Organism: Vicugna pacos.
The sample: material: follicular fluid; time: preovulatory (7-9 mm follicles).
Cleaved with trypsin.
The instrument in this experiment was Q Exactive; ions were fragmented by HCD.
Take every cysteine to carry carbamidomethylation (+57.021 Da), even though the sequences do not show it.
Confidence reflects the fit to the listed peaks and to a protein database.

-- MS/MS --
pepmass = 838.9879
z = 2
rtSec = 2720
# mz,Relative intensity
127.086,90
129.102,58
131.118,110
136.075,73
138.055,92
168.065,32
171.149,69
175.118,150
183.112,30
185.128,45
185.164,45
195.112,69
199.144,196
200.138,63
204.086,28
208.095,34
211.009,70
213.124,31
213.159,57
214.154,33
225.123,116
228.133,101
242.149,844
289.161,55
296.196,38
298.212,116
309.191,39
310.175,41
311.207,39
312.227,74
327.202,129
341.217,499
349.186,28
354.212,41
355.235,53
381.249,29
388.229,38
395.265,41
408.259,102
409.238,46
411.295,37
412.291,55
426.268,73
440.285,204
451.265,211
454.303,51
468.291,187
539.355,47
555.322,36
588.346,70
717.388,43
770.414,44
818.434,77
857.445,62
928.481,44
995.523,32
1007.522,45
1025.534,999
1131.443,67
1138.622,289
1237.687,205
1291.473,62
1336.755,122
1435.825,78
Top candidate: IQVVVLPASGASSPPVR, 99%
Formula: C75H129N21O22 | Calculated monoisotopic mass: 1675.9621 Da | Share of listed intensity explained: 77% | Measured neutral mass: 1675.961 Da | Residues whose order the peaks leave open: I1-Q2, G10-S12, P14-V16
Ion assignments: 171.149 [VV-CO internal], 175.118 [y1], 185.164 [VL-CO internal], 195.112 [PP internal], 199.144 [VV internal], 200.138 [QV-CO internal], 213.159 [VL internal], 214.154 [a2], 225.123 [b2-NH3], 228.133 [QV internal], 242.149 [b2], 298.212 [VVV internal], 312.227 [VVL internal], 327.202 [QVV internal], 341.217 [b3], 354.212 [y3-NH3], 381.249 [VLPA internal], 411.295 [VVVL internal], 412.291 [a4], 426.268 [QVVV internal], 440.285 [b4], 451.265 [y4-NH3], 468.291 [y4], 539.355 [b5], 555.322 [y5], 770.414 [y8], 857.445 [y9], 928.481 [y10], 1007.522 [y11-H2O], 1025.534 [y11], 1138.622 [y12], 1237.687 [y13], 1336.755 [y14], 1435.825 [y15]